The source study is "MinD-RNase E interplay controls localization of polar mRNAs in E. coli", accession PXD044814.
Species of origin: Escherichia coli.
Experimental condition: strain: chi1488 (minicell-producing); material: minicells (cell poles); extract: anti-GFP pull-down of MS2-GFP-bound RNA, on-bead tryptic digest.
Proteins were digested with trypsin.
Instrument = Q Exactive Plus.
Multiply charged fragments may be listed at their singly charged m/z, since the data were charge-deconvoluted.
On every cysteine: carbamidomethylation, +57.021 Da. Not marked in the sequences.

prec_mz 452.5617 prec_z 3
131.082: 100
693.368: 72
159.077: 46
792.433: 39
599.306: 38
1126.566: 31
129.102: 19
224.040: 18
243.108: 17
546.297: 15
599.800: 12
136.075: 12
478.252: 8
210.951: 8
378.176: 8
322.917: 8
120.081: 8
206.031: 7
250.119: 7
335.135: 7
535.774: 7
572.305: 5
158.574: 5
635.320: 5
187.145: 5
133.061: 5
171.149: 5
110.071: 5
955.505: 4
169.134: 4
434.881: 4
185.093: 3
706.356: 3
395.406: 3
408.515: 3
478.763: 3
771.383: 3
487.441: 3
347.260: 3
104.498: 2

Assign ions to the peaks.
131.082 is a2, 693.368 is y5, 159.077 is b2, 792.433 is y6, 599.306 is y10 2+, 1126.566 is y9, 129.102 is y1-H2O, 243.108 is int(AGN), 546.297 is y4, 136.075 is immonium Y, 478.252 is y7 2+, 120.081 is immonium F, 335.135 is int(GNY), 955.505 is y7

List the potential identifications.
SAAGNYVFNERK, probability 0.99

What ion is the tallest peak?
The peak at m/z 131.082 is a2: the first 2 residues (SA), charge 1+, minus CO.